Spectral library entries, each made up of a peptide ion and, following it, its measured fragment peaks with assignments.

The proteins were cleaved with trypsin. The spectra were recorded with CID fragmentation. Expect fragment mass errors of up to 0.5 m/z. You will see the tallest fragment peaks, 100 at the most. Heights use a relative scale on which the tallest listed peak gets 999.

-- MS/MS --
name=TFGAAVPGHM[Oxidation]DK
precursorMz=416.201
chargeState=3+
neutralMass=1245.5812
|m/e|Height|Ion|
|:---|:---|:---|
|704.48|39||
|701.34|41||
|700.30|102|y6|
|618.44|10||
|607.37|16||
|573.47|42|y11(2+)|
|501.81|19||
|500.95|35||
|500.33|432||
|499.73|999|y10(2+)|
|471.45|40|y9(2+)|
|468.03|10||
|444.29|17||
|443.67|13||
|436.28|23||
|435.64|47|y8(2+)|
|410.47|114|parent-18(3+)|
|409.65|57||
|407.87|133||
|406.96|140||
|405.45|15||
|404.51|11||
|400.37|33||
|399.13|50||
|398.20|88||
|396.14|18||
|395.42|46||
|389.55|13||
|382.37|18||
|381.19|20||
|380.26|13||
|377.19|17||
|372.83|14||
|359.18|19||
|352.67|16||
|350.83|99|y6(2+)|
|329.03|32||
|327.98|90||
|327.04|43||
|299.10|33||
|288.24|20||
|260.74|21||
|250.18|24||
|249.06|219|b2|
|226.12|10||
|222.18|29||
|221.12|306|a2|
|175.23|14||
ID confidence: firm

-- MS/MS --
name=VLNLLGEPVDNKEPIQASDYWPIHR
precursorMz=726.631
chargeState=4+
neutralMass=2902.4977
|m/e|Height|Ion|
|:---|:---|:---|
|1176.38|18||
|1090.33|12||
|1089.34|13||
|1084.30|23||
|1083.41|44|y18(2+)|
|1074.66|10||
|996.41|11||
|986.56|12||
|985.62|15||
|984.82|19||
|983.56|14||
|982.58|32||
|981.58|40||
|980.54|10||
|976.64|11||
|975.69|13||
|939.61|29||
|935.91|40||
|927.78|13||
|916.19|14||
|904.69|16||
|901.78|13||
|898.95|59||
|898.22|737|y23(3+)|
|893.29|17||
|892.28|47||
|871.55|13||
|870.52|17||
|869.59|29||
|868.54|28||
|867.66|16||
|860.96|16||
|860.16|217|y22(3+)|
|823.33|36||
|822.51|650|y21(3+)|
|816.71|12||
|803.42|10||
|797.64|12||
|785.52|68||
|784.80|999|y20(3+)|
|778.68|17||
|765.76|60||
|760.43|13||
|759.68|38||
|746.90|11||
|742.22|22|y12(2+)|
|741.28|15||
|717.55|17||
|716.78|41||
|715.52|14||
|714.55|17||
|712.08|12||
|710.57|13||
|709.59|12|y5+i|
|708.58|25|y5|
|706.32|10||
|704.44|11||
|703.08|12||
|702.23|22||
|688.86|12||
|673.95|22||
|669.26|12||
|657.15|11||
|640.40|14||
|633.53|10||
|628.24|11||
|626.25|11||
|618.89|21||
|617.35|12||
|612.53|11||
|610.47|10||
|584.49|13||
|583.47|13||
|554.46|18|b5+i|
|553.45|49|b5|
|537.38|11|b5-17+i|
|536.36|36|b5-17|
|526.58|12||
|523.50|13|y4+i|
|522.34|53|y4|
|508.42|18||
|471.41|12||
|440.39|51|b4|
|437.31|12||
|436.52|17||
|412.39|20|a4|
|409.32|13||
|341.29|16||
|327.26|32|b3|
ID confidence: firm

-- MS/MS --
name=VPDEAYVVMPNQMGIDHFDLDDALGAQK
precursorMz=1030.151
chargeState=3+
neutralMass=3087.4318
|m/e|Height|Ion|
|:---|:---|:---|
|1746.12|33||
|1615.80|60||
|1615.00|43||
|1498.74|49||
|1448.37|48||
|1447.76|71||
|1447.01|88|y26(2+)|
|1445.75|54|y13+i|
|1444.66|55|y13|
|1413.20|35||
|1389.77|55||
|1330.72|36|y12+i|
|1329.66|68|y12|
|1326.22|42||
|1325.62|146|b12-18|
|1324.95|181|y24(2+)|
|1320.77|177||
|1316.48|34||
|1298.62|41||
|1290.24|300||
|1289.41|457|y23(2+)|
|1258.88|50||
|1252.70|38||
|1251.91|46||
|1209.22|92||
|1208.60|218||
|1207.87|692|y22(2+)|
|1199.77|59||
|1194.79|56||
|1193.86|56||
|1192.71|48|y11|
|1182.57|36||
|1165.00|34||
|1162.21|44||
|1160.18|48||
|1159.13|557||
|1158.32|999|y21(2+)|
|1156.19|42||
|1152.28|39||
|1149.43|36||
|1144.83|37||
|1110.13|87||
|1109.53|284||
|1108.77|826|y20(2+)|
|1100.90|61||
|1099.85|61||
|1045.73|57|y10|
|1044.21|143||
|1043.31|289|y19(2+)|
|1035.78|54||
|1021.09|37||
|1016.78|40||
|1014.76|49||
|1013.63|54||
|1012.54|255||
|1009.48|44||
|1006.56|62||
|1005.56|96|b9+i|
|1004.43|175|b9|
|1001.23|50||
|997.49|173|y27(3+)|
|994.59|62|y18(2+)|
|988.55|48||
|986.51|67||
|984.82|38||
|983.46|34||
|970.47|39||
|961.45|33||
|953.32|43||
|930.63|111|y9|
|915.96|105||
|905.63|82||
|904.86|57||
|876.41|32||
|874.45|45||
|873.52|155|b8 or y16(2+)|
|872.64|47||
|871.48|35||
|855.55|56|b8-18|
|817.49|49|y8|
|808.13|62|y15(2+)|
|787.55|33||
|785.90|48||
|775.55|85|b7+i|
|774.36|163|b7|
|773.61|32||
|756.41|44|b7-18|
|747.53|41||
|746.44|34||
|741.56|44||
|703.39|36||
|702.50|54|y7|
|676.35|83||
|675.41|124|b6|
|665.58|49||
|657.49|36||
|587.36|69|y6|
|576.25|82||
|512.23|52|b5|
|413.14|60||
ID confidence: firm

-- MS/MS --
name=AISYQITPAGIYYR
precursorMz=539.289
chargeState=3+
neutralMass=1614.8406
|m/e|Height|Ion|
|:---|:---|:---|
|1115.30|18||
|1003.64|13||
|1002.44|71|b10|
|984.73|12||
|945.36|23|b9|
|940.37|20||
|931.22|20||
|930.41|42||
|913.37|32||
|912.13|22||
|862.41|12||
|861.40|143||
|860.35|226||
|840.52|52|y7+i|
|839.48|345|y7|
|795.43|14||
|778.39|31|b7+i|
|777.28|213|b7|
|759.34|51|b7-18|
|742.29|29|y6|
|721.26|17||
|717.09|41||
|716.20|184|y12(2+)|
|707.22|45||
|691.21|18||
|680.77|12||
|677.38|45|b6+i|
|676.33|434|b6|
|675.59|184||
|674.29|267||
|672.47|13|y5+i|
|671.34|165|y5|
|658.28|27|b6-18|
|656.08|17||
|645.99|12||
|639.83|37|b12(2+)|
|638.68|15||
|637.64|15||
|618.27|21||
|617.19|35||
|615.53|15||
|614.26|40|y4|
|605.71|16||
|593.15|56||
|591.29|18||
|575.18|33||
|563.27|49|b5|
|558.25|143|b11(2+)|
|549.46|27||
|545.18|11||
|533.44|29||
|532.37|22||
|531.01|24||
|529.99|508||
|528.54|12||
|527.35|107|y9(2+)|
|524.82|30||
|522.29|28||
|521.51|63||
|520.64|42||
|507.82|14||
|507.04|27||
|505.73|22||
|502.38|43|y3+i|
|501.40|286|y3|
|500.20|15||
|481.93|31||
|473.20|137|b9(2+)|
|470.81|999|y8(2+)|
|460.25|14||
|458.48|13||
|448.73|22||
|444.29|13||
|442.18|18||
|440.14|14||
|437.80|15||
|431.99|12||
|430.92|353||
|428.59|11||
|422.23|29||
|420.31|618|y7(2+)|
|416.87|14||
|404.08|19||
|403.05|66||
|389.16|202|b7(2+)|
|386.15|25||
|385.17|97||
|380.20|31||
|375.18|17||
|364.92|11||
|338.19|50|y2|
|336.31|26||
|322.22|14||
|307.82|30||
|283.18|13||
|260.14|16||
|217.07|68||
|189.12|24||
|185.04|16||
|159.14|13||
ID confidence: firm

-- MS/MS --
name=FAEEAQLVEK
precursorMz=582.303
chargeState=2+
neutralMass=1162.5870
|m/e|Height|Ion|
|:---|:---|:---|
|1018.26|69|b9+i|
|1017.40|147|b9|
|1000.22|46||
|950.34|47||
|946.35|139|y8+i|
|945.35|338|y8|
|903.42|45||
|889.32|59|b8+i|
|888.19|197|b8|
|835.33|69||
|817.50|124|y7+i|
|816.42|207|y7|
|810.11|56||
|800.44|46||
|793.43|50||
|789.24|144|b7|
|778.74|52||
|773.90|55||
|771.32|54|b7-18|
|700.48|66||
|695.54|47||
|694.51|74||
|692.22|59||
|688.47|46|y6+i|
|687.40|100|y6|
|684.11|86||
|677.73|66||
|676.31|58|b6|
|637.93|73||
|622.82|48||
|616.39|115|y5|
|576.51|219||
|575.65|162||
|573.56|858|parent-18(2+)|
|572.72|686||
|570.63|76||
|569.61|123||
|567.67|81||
|566.23|150||
|565.27|860||
|564.31|463||
|562.05|49||
|561.18|167||
|560.23|105||
|556.25|50||
|555.60|66||
|552.02|136||
|550.21|58||
|548.38|137||
|547.76|103||
|546.73|91||
|545.63|90||
|541.88|54||
|540.65|53||
|538.43|69||
|537.33|56||
|536.47|51||
|526.83|55||
|525.98|105||
|524.99|81||
|523.13|74||
|522.42|114||
|518.27|53||
|517.45|66||
|511.42|58||
|501.46|46||
|488.42|172|y4|
|482.28|130||
|477.12|100||
|475.89|110||
|473.30|115|y8(2+)|
|469.23|58||
|468.09|47||
|460.42|49||
|455.24|52||
|453.95|81||
|450.57|51||
|435.39|150||
|425.28|53||
|419.17|49||
|408.01|68||
|397.31|110||
|375.48|92||
|348.25|56|b3|
|322.23|61||
|321.32|51||
|320.20|959|a3|
|311.17|46||
|305.26|87||
|304.34|67||
|303.17|999||
|276.25|107|y2|
|263.13|242||
|262.41|105||
|261.16|325||
|260.16|81||
|258.05|81|y2-18|
|233.12|78||
|219.14|85|b2|
|175.21|131||
ID confidence: firm

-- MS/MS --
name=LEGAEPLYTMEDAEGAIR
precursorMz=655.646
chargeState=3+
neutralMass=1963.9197
|m/e|Height|Ion|
|:---|:---|:---|
|1164.61|32||
|1111.77|48||
|1110.85|79||
|1092.62|37|y10|
|1067.61|44||
|1066.61|74||
|1065.61|108||
|1049.73|40||
|1048.65|55||
|1047.74|37||
|1018.43|114||
|983.71|39||
|982.65|69||
|981.60|82||
|974.51|64|b9|
|956.57|39|b9-18|
|952.58|33||
|926.28|114||
|896.50|43||
|895.86|98|b17(2+)|
|889.59|82||
|873.43|167|b8|
|866.52|34||
|861.64|55|y8+i|
|860.50|141|y8|
|854.60|63||
|853.58|361||
|852.68|999||
|851.72|31||
|850.59|44||
|844.59|38||
|843.70|85||
|839.51|153|b16(2+)|
|830.45|33||
|803.76|74||
|797.82|32||
|794.61|31||
|788.16|102||
|787.15|38||
|786.45|43||
|781.69|73||
|780.83|35||
|779.75|33||
|778.53|79||
|775.33|105|b14(2+)|
|774.60|33||
|766.52|88|b14-18(2+)|
|748.44|31||
|733.44|122|y13(2+)|
|732.57|42|y7+i|
|731.43|73|y7|
|724.24|72||
|711.54|37||
|710.73|147|b13(2+)|
|701.99|38||
|695.50|49||
|646.84|85||
|646.08|255||
|644.90|45||
|643.66|147||
|642.73|92||
|641.50|48||
|640.53|46||
|639.40|38||
|638.42|70||
|637.43|170||
|635.92|48||
|634.69|35||
|633.47|105||
|628.37|48|y11(2+)|
|626.50|49||
|623.95|63||
|617.74|62||
|616.37|82|y6|
|611.53|46||
|610.39|50||
|609.60|54||
|605.47|82||
|604.59|279||
|598.43|43|y6-18|
|569.37|31||
|550.31|55||
|546.84|66|y10(2+)|
|545.37|92|y5|
|544.35|88||
|543.38|94||
|524.45|36||
|506.39|47||
|500.25|85|b5|
|496.34|47|y9(2+)|
|458.23|43||
|457.20|136||
|439.20|41||
|427.45|35||
|426.77|73||
|416.27|122|y4|
|357.20|44||
|328.16|51||
|261.14|34||
|244.12|70||
ID confidence: firm